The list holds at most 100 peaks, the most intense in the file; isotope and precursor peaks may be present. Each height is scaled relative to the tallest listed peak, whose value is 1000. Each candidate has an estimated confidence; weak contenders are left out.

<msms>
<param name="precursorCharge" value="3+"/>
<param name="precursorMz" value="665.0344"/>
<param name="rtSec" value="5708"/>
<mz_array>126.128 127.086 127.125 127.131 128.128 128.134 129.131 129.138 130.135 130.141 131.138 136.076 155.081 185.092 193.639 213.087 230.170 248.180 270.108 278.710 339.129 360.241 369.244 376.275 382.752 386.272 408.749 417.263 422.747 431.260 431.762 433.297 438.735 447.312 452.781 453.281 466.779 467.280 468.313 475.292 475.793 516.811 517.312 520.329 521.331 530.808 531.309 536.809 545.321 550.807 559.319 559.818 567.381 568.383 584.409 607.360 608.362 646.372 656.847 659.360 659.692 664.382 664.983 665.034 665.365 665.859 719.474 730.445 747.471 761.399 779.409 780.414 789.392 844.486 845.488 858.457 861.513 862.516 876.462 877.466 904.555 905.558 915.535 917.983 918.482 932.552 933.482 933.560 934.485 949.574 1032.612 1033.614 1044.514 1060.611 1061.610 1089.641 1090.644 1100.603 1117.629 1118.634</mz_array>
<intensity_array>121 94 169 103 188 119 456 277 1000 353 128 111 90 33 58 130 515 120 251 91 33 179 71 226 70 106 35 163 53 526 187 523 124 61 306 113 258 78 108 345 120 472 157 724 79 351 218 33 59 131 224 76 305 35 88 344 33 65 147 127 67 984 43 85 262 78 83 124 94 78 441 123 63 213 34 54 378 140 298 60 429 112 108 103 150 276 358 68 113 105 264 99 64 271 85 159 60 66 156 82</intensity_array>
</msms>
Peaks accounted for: 376.275 = y1 +K[+229.1629]; 433.297 = y2 +G; 520.329 = y3 +S; 607.360 = y4 +S; 779.409 = y6 +N[+0.9840]G; 876.462 = y7 +P; 438.735 = y7++; 933.482 = y8 +G; 386.272 = b1 +[+229.1629]-R; 193.639 = b1++; 584.409 = b3 +VV; 747.471 = b4 +Y; 861.513 = b5 +N; 431.260 = b5++; 932.552 = b6 +A; 466.779 = b6++; 1060.611 = b7 +Q; 530.808 = b7++; 1117.629 = b8 +G; 559.319 = b8++; 646.372 = y5-H2O; 761.399 = y6-H2O; 858.457 = y7-H2O; 1044.514 = y9-NH3; 468.313 = b2-NH3; 567.381 = b3-NH3; 730.445 = b4-NH3; 844.486 = b5-NH3; 422.747 = b5-NH3++; 1100.603 = b8-NH3; 550.807 = b8-NH3++; 656.847 = b10-NH3++; 719.474 = a4; 904.555 = a6; 1032.612 = a7; 1089.641 = a8; 659.360 = parent-NH3+++; 665.034 = parent+++; 127.086 = int GP-CO; 155.081 = int GP; 185.092 = int PN[+0.9840]-CO; 213.087 = int PN[+0.9840]; 270.108 = int GPN[+0.9840]; 136.076 = Imm-Y; 230.170 = intact tag; 126.128 = tag reporter; 127.125 = tag reporter; 127.131 = tag reporter; 128.128 = tag reporter; 128.134 = tag reporter; 129.131 = tag reporter; 129.138 = tag reporter; 130.135 = tag reporter; 130.141 = tag reporter; 131.138 = tag reporter; 431.762 = b5++ isotope; 467.280 = b6++ isotope; 521.331 = y3 isotope; 531.309 = b7++ isotope; 559.818 = b8++ isotope; 568.383 = b3-NH3 isotope; 608.362 = y4 isotope; 659.692 = parent-NH3+++ isotope; 780.414 = y6 isotope; 845.488 = b5-NH3 isotope; 862.516 = b5 isotope; 877.466 = y7 isotope; 905.558 = a6 isotope; 933.560 = b6 isotope; 934.485 = y8 isotope; 1033.614 = a7 isotope; 1061.610 = b7 isotope; 1090.644 = a8 isotope; 1118.634 = b8 isotope
Match: [+229.1629]-RVVYNAQGPN[+0.9840]GSSGK[+229.1629]
P(correct): 0.99
Chemical formula: C80[13C]8H143N23[15N]2O27
Theoretical neutral mass: 1992.0794 Da
Share of listed intensity explained: 77%
Backbone bonds with an ion: 12 of 14
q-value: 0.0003
Protein's organism: Homo sapiens
Measured neutral mass: 1992.081 Da
Order not shown by the fragments: N10-G11

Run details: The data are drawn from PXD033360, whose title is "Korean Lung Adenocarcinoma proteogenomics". Sampled organism(s): Homo sapiens. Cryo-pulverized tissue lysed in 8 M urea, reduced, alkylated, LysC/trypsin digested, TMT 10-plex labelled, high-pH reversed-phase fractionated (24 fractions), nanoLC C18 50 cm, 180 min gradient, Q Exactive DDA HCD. The sample: material: lung tissue; clinical group: never-smoker lung adenocarcinoma without EGFR or ALK alteration; extract: tryptic peptides, high-pH reversed-phase fraction, global proteome; fraction: 22. The peptides come from proteins digested with trypsin. Run on Q Exactive, fragmented with HCD.